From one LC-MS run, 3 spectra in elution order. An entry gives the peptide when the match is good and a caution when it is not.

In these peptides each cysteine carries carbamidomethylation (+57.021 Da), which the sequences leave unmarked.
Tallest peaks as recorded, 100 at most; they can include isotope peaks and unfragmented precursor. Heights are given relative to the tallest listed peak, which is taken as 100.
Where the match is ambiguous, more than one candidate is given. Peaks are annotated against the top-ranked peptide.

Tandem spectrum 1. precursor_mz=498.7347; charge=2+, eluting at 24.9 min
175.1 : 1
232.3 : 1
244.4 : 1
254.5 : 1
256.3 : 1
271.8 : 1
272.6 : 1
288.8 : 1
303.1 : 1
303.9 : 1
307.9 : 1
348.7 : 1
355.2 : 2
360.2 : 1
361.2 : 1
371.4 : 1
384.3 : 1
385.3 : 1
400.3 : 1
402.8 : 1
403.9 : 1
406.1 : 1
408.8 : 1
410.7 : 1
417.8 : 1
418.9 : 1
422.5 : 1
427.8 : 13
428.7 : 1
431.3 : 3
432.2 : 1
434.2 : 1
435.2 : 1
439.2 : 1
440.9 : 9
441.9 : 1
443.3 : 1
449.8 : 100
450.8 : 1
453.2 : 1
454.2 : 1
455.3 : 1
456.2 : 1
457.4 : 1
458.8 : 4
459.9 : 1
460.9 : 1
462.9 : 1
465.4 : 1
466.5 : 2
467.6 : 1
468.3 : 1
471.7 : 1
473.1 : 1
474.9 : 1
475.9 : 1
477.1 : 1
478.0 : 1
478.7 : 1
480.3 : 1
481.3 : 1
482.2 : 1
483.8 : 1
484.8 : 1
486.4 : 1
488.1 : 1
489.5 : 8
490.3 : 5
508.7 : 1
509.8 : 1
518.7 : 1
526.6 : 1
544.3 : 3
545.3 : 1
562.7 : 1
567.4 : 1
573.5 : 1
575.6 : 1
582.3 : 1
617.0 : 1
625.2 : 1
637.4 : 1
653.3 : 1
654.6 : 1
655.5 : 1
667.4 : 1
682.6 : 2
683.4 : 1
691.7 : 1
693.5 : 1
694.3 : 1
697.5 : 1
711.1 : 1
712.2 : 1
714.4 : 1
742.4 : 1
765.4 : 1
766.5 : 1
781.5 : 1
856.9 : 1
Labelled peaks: 431.3 is y4, 449.8 is p-H3PO4 2+, 489.5 is p-H2O 2+, 432.2 is y4 13C
Candidates: {"KGVS[Phospho]NAGQR": 0.30, "another sequence or form": 0.70}

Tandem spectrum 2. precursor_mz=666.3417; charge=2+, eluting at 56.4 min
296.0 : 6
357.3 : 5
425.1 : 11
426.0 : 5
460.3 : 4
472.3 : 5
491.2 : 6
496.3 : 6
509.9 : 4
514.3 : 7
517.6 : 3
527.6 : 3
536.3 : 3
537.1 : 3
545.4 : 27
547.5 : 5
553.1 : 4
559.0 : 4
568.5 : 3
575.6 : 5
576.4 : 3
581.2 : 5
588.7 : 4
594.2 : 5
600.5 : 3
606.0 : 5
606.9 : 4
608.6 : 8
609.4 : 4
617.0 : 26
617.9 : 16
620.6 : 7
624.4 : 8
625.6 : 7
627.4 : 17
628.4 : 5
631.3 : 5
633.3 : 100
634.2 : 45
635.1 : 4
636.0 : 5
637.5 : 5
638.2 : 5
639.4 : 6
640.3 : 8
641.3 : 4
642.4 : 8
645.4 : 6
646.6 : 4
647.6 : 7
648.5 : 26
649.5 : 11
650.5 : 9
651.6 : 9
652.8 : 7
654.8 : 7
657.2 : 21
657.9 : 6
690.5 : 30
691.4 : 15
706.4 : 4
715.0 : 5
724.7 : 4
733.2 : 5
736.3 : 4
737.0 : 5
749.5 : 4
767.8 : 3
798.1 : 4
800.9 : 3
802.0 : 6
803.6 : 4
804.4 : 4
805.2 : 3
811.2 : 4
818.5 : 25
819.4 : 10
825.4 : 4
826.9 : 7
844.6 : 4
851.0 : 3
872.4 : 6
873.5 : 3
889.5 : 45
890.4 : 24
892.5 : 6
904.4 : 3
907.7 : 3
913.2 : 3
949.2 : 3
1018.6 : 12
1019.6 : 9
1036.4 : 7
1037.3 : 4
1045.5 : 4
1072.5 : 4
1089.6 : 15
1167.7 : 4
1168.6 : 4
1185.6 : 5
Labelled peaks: 460.3 is y4, 690.5 is y6, 818.5 is y7, 889.5 is y8, 1018.6 is y9, 1089.6 is y10, 545.4 is y10 2+, 514.3 is b5, 642.4 is b6, 872.4 is b8, 1072.5 is b10, 1185.6 is b11, 425.1 is b4-H2O, 496.3 is b5-H2O, 624.4 is b6-H2O, 1167.7 is b11-H2O, 657.2 is p-H2O 2+, 691.4 is y6 13C, 819.4 is y7 13C, 873.5 is b8 13C, 890.4 is y8 13C, 1019.6 is y9 13C
Candidates: {"ELAEAQDDSILK": 0.98}
Precursor error: +5.4 ppm | Intensity explained: 34% | Bond coverage: 8 of 11

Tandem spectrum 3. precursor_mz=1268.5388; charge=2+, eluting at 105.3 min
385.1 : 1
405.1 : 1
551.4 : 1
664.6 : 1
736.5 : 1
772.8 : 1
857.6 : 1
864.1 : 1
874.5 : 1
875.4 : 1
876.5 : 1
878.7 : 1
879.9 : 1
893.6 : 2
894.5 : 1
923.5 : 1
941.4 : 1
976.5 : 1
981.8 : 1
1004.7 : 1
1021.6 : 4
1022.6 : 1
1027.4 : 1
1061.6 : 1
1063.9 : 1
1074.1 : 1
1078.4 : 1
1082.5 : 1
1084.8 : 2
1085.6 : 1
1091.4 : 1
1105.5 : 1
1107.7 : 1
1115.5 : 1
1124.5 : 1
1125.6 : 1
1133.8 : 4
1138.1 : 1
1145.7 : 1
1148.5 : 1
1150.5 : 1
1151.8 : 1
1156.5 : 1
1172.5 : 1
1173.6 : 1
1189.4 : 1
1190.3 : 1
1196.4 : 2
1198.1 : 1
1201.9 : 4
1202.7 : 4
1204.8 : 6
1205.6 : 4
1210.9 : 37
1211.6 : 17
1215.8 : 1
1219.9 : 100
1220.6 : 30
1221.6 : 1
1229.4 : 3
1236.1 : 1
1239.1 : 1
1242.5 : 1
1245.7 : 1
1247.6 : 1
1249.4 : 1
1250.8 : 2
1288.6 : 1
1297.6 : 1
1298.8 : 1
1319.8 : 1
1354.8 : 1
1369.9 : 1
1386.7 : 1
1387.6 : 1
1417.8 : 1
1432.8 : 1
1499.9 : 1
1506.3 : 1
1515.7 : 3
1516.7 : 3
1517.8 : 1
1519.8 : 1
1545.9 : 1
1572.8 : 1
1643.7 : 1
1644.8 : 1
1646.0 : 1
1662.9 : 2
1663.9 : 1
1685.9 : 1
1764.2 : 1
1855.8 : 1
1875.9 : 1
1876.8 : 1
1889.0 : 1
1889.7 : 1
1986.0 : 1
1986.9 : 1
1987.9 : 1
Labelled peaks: none
Candidates: not identified

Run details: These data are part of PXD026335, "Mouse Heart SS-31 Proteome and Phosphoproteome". The sample was obtained from Mus musculus. Sample conditions: material: heart; extract: phosphopeptide enrichment (Fe-IMAC); method: LTQ Orbitrap Velos, CID ion trap MS/MS. Proteins were cut into peptides with trypsin. The fragmentation method was CID. Expect fragment mass errors of up to 0.5 m/z.